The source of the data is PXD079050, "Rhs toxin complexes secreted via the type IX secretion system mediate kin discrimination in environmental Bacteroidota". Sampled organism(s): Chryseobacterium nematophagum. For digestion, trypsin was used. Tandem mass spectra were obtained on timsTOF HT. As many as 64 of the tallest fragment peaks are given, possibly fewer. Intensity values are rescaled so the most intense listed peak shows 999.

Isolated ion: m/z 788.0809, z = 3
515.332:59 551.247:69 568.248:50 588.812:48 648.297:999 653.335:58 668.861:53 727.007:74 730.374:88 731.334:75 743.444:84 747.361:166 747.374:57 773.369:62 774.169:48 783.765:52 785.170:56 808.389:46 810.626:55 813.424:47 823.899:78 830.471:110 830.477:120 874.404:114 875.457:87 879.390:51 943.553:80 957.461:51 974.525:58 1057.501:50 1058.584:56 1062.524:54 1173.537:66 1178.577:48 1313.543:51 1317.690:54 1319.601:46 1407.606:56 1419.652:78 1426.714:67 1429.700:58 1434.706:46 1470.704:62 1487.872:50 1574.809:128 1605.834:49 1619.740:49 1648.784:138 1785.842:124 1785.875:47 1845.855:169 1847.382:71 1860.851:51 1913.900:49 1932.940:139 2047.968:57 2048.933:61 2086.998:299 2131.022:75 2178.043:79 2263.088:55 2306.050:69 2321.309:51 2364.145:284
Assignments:
515.332	y4
743.444	y6
830.471	y7
943.553	y8
1058.584	y9
1062.524	b9
1173.537	b10-H2O
1419.652	b12
Proposed peptide: LAEDLKDNYEIDLSDLLNIR
P(correct): 90%
Calculated monoisotopic mass: 2361.2064 Da | Error: +6.1 ppm | Share of listed intensity explained: 10% | Cleavages seen: 6 of 19 | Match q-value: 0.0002 | Precursor neutral mass: 2361.221 Da | Order taken from the database: L1-Y9, E10-I11, D15-L16, L17-R20